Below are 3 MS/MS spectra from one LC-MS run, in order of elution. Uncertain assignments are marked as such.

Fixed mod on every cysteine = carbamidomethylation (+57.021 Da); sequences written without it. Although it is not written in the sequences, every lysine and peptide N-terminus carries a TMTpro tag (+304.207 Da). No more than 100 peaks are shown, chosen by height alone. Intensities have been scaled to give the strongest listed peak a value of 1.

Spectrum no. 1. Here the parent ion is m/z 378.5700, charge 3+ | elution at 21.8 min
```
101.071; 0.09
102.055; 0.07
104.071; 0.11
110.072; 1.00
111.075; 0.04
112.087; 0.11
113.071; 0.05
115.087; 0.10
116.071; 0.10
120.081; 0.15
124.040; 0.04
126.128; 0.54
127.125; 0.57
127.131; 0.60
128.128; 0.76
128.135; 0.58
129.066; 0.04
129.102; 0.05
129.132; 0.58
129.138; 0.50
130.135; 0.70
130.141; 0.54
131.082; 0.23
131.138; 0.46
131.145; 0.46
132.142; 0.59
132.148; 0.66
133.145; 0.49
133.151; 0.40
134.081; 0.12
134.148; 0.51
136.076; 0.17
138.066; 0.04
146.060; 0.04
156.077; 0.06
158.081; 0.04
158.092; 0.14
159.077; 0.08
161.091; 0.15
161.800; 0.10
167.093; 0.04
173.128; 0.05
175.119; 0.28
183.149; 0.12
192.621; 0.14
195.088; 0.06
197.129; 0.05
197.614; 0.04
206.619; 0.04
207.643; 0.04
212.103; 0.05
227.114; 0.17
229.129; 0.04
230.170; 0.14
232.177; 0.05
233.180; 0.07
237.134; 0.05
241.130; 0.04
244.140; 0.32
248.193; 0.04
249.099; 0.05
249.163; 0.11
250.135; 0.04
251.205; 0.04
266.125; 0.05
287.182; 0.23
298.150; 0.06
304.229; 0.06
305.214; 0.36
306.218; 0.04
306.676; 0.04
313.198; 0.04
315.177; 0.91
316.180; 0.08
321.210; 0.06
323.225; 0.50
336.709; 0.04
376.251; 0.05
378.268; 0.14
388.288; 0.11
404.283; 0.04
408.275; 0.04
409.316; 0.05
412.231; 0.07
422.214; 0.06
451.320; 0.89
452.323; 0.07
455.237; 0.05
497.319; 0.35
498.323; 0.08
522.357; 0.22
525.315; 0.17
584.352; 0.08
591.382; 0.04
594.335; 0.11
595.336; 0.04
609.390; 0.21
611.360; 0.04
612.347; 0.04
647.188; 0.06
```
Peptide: unassigned

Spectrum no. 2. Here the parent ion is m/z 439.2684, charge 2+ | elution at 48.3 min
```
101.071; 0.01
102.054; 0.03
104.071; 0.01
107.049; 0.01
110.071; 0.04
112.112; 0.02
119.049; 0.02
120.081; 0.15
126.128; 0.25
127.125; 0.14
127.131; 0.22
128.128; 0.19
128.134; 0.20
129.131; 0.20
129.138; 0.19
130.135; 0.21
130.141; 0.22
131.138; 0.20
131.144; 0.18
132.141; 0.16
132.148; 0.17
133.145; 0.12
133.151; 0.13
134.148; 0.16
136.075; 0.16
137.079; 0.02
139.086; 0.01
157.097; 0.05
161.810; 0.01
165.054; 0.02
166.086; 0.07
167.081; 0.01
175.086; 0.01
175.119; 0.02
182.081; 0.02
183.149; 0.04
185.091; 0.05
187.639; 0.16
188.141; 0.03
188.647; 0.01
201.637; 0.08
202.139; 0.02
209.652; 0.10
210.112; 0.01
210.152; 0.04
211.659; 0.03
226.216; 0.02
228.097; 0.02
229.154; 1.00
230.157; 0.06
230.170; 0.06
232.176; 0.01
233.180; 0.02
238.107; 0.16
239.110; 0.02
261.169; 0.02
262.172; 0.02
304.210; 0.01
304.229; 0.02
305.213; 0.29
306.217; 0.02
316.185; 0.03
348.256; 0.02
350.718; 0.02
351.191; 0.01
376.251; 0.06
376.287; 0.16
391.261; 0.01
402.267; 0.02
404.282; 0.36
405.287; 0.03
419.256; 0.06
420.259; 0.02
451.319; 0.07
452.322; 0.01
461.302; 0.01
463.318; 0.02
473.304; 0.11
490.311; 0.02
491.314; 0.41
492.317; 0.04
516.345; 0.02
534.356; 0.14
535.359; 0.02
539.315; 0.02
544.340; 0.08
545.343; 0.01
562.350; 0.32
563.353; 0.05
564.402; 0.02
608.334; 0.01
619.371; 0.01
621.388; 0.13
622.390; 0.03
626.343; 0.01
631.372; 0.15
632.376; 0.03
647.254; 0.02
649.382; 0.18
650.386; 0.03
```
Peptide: unassigned

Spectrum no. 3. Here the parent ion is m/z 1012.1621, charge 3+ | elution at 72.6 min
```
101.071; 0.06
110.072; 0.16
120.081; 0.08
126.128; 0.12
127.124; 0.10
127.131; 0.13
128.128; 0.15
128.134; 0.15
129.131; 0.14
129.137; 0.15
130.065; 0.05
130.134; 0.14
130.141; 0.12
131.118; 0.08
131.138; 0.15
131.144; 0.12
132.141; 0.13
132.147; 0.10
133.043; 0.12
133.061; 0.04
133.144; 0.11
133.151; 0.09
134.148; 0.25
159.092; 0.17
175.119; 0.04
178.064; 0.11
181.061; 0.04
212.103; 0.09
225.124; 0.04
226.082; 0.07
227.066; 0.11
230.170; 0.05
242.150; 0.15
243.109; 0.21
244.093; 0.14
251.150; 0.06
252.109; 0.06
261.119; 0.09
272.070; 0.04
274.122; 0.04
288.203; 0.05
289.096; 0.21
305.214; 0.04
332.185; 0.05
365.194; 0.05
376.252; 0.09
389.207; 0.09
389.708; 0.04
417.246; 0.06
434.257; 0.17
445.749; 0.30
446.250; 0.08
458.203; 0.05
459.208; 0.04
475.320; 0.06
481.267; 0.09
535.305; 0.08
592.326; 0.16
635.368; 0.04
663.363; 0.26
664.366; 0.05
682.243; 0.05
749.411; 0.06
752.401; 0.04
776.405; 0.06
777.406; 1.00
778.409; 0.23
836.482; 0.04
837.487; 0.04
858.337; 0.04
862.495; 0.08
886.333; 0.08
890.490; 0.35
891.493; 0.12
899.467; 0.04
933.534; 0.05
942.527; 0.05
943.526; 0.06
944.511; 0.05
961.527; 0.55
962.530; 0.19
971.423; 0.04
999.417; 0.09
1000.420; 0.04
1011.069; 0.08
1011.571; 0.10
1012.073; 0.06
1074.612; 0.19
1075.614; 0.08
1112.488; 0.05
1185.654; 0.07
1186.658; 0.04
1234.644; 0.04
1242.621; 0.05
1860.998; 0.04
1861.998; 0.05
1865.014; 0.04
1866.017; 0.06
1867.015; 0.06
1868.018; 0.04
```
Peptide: none found

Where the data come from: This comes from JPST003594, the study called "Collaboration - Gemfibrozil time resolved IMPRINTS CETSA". In terms of species, the sample is from Homo sapiens. Conditions of this sample: strain: PC3; fraction: 7. enzyme=trypsin. Instrument: Q Exactive; fragmentation: HCD.